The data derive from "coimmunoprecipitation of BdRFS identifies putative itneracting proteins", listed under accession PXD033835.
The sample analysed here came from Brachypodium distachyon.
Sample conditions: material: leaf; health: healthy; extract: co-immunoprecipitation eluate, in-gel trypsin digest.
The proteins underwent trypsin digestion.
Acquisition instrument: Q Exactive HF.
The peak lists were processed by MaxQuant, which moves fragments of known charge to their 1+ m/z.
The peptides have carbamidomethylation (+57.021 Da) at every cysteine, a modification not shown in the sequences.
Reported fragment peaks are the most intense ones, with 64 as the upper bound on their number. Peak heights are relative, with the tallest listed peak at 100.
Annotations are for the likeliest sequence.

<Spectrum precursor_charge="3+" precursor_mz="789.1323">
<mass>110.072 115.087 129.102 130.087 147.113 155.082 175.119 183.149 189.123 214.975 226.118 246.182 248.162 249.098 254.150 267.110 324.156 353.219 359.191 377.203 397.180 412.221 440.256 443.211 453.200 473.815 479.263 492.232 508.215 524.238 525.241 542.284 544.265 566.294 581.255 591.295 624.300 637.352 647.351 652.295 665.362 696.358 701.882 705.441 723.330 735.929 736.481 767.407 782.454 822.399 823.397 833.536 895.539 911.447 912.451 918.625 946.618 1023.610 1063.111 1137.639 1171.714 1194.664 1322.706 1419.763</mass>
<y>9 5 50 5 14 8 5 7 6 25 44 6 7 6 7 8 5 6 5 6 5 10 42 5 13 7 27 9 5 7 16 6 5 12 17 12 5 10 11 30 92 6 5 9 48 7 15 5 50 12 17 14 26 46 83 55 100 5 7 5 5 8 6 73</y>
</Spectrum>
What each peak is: imm H = 110.07, y(1)-H2O = 129.10, y(1)-NH3 = 130.09, y(1) = 147.11, int PGA = 226.12, y(2) = 246.18, b(4)-NH3 = 353.22, y(4) = 440.26, b(9)^2 = 473.82, int PGAGNQ = 525.24, y(14)-NH3^2 = 701.88, b(15)^2 = 735.93, b(7) = 736.48, y(7) = 782.45, b(8) = 833.54, y(8) = 895.54, a(9) = 918.63, b(9) = 946.62, y(9) = 1023.61, y(10) = 1137.64, b(12) = 1171.71, y(11) = 1194.66, y(13) = 1322.71, y(14) = 1419.76
Peptide call: LKAGRPIPIPGAGNQITQLGHVK (prob. 0.99)
Calculated monoisotopic mass: 2364.3754 Da
Bond coverage: 12 of 22
Protein match: NAD-dependent epimerase/dehydratase domain-containing protein (LOC100821428, I1IIN2)
Species: Brachypodium distachyon
Residues whose order the peaks leave open: L1-I7, G11-A12, T17-L19, G20-H21